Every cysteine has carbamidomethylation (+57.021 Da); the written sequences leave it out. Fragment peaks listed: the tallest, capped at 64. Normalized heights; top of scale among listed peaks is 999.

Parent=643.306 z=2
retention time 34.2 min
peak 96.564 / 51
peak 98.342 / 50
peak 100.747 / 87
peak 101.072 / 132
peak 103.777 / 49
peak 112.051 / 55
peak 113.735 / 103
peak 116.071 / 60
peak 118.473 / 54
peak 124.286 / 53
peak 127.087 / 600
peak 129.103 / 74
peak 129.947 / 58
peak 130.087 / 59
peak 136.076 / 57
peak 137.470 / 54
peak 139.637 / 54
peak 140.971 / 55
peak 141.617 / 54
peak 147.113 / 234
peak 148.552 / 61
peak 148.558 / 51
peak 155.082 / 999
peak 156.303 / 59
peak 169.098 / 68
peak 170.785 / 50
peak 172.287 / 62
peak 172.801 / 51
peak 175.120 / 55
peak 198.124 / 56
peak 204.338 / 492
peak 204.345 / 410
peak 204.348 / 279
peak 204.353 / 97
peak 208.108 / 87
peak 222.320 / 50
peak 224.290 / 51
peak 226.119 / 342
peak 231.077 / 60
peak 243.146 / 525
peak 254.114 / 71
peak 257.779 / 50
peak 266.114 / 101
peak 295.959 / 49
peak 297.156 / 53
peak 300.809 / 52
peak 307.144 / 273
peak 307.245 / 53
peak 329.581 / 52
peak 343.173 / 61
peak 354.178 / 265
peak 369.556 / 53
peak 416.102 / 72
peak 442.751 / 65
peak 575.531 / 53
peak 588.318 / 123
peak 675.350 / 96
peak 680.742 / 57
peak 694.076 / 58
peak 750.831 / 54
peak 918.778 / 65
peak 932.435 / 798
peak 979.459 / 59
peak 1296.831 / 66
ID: GPAQPCSPAICK
Estimated confidence: 99%
PTMs: only the fixed ones
Chemical formula: C53H88N16O17S2
Intensity explained: 50%
Backbone bonds with an ion: 7 of 11
Ions assigned: y1 at 147.113, y2 at 307.144, y5 at 588.318, y6 at 675.350, y8 at 932.435, b2 at 155.082, b3 at 226.119, b4 at 354.178, y1-H2O at 129.103, y1-NH3 at 130.087, b3-H2O at 208.108, a2 at 127.087, a3 at 198.124, internal-PA at 169.098, internal-PAQ at 297.156, imm. Q at 101.072

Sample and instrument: The enzyme used for digestion was trypsin. These spectra were measured on Q Exactive.